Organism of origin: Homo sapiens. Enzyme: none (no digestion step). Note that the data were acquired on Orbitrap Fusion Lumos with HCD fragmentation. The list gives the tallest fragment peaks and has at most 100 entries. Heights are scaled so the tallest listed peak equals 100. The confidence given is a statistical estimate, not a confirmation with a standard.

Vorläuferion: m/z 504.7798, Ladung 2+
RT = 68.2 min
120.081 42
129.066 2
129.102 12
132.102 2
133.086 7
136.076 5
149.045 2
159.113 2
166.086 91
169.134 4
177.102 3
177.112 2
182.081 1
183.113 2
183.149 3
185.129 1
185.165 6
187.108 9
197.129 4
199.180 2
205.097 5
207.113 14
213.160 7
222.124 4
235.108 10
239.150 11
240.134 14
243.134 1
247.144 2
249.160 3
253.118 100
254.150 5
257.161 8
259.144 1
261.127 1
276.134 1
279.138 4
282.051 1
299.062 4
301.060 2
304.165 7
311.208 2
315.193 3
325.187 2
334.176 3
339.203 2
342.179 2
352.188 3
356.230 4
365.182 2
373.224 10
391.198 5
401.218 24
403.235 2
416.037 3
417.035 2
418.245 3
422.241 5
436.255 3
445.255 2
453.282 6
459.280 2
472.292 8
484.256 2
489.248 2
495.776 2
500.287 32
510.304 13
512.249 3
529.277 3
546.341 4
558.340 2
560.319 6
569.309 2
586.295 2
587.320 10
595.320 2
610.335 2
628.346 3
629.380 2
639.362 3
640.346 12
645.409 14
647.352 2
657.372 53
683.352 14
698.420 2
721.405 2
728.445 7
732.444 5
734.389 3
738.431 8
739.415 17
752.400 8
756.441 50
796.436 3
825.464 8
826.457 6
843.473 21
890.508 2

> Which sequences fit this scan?
KQPVGFVSF
Est. probability: 99%
Other candidates: nothing close

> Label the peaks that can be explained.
{"166.09": "y1", "253.12": "y2", "352.19": "y3", "752.40": "y7", "257.16": "b2", "453.28": "b4", "510.30": "b5", "657.37": "b6", "756.44": "b7", "843.47": "b8", "422.24": "b8²⁺", "235.11": "y2-H2O", "334.18": "y3-H2O", "734.39": "y7-H2O", "239.15": "b2-H2O", "240.13": "b2-NH3", "436.26": "b4-NH3", "247.14": "b5-NH3²⁺", "639.36": "b6-H2O", "640.35": "b6-NH3", "738.43": "b7-H2O", "739.42": "b7-NH3", "825.46": "b8-H2O", "629.38": "a6", "728.45": "a7", "495.78": "prec-H2O²⁺", "159.11": "VS-CO internal", "169.13": "PV-CO internal", "177.10": "GF-CO internal", "187.11": "VS internal", "197.13": "PV internal", "205.10": "GF internal", "254.15": "PVG internal", "304.17": "VGF internal", "325.19": "QPV internal", "391.20": "GFVS internal", "401.22": "PVGF internal", "403.24": "VGFV internal", "500.29": "PVGFV internal", "587.32": "PVGFVS internal", "120.08": "imm. F"}

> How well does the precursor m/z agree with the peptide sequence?
Compared with the calculated m/z (504.7793), the error amounts to +1.0 ppm.